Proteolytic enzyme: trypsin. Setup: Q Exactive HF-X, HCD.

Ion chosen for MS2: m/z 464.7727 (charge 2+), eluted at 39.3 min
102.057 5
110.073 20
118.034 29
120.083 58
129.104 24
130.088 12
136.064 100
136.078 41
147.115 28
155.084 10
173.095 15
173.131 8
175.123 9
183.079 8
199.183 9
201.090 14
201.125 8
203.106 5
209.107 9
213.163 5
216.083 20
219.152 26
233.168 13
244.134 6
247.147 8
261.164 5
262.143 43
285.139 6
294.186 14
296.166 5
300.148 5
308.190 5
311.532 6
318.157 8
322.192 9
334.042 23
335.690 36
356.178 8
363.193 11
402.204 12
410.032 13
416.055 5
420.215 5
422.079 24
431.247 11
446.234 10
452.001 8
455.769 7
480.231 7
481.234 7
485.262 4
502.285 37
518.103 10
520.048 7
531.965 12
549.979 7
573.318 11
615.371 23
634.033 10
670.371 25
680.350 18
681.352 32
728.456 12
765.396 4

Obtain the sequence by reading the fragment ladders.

The precursor's neutral mass is 927.531 Da, given m/z 464.7727 and charge 2+.

y ions in order from the C-terminus, measured from water plus a proton (19.018):
y1 147.115: +128.097 = K
y2 294.186: +147.071 = F
y3 431.247: +137.061 = H
y4 502.285: +71.038 = A
y5 615.371: +113.086 = L/I
y6 728.456: +113.085 = L/I
Spacing between the final y ion and MH+: 200.08 = a gap (could be A + E, in either order)

Partial sequence: <gap 200.08>LLAHFK. L stands for leucine or isoleucine, which have the same mass.

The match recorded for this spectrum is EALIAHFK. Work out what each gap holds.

EA accounts for the 200.08 gap (calc. 200.080).
The whole peptide comes to 927.518 Da, against 927.531 measured.

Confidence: 0.99
Ion assignments: 102.057: a1; 110.073: imm(H); 120.083: imm(F); 129.104: y1-18; 130.088: y1-17; 147.115: y1; 173.095: a2; 183.079: b2-18; 201.090: b2; 294.186: y2; 296.166: b3-18; 308.190: y5^2; 322.192: int IAH; 356.178: int AHF; 431.247: y3; 455.769: parent-18^2; 485.262: y4-17; 502.285: y4; 615.371: y5; 728.456: y6